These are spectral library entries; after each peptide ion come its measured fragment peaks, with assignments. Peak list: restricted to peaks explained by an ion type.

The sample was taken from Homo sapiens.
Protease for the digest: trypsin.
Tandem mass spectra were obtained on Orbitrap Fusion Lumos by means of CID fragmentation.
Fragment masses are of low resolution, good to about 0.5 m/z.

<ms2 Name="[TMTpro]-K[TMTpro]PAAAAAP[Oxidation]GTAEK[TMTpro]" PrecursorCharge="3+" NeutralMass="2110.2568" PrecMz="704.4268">
<peak_mz>595.19 559.96 922.33 461.90 923.40 580.21 993.26 671.53 680.15 651.42 698.20 1189.57 497.06 730.88 830.91 369.25 809.37 451.19 752.32 559.25</peak_mz>
<rel>100.0 61.0 38.3 25.4 22.8 19.0 15.0 12.8 12.8 12.3 8.8 8.6 8.4 7.4 6.7 6.7 6.3 6.0 5.5 5.5</rel>
<ann>"b7^2" "b6^2" "y6" "y6^2" "y6+i" "y2" "y7" "b9-H2O^2" "b9^2" "y3 or b8^2" "parent-H2O^3" "b7" "y7^2" "b10^2" "b12^2" "b1^2" "y5" "y1" "y4" "y9-H2O^2"</ann>
</ms2>
Estimated confidence: 90%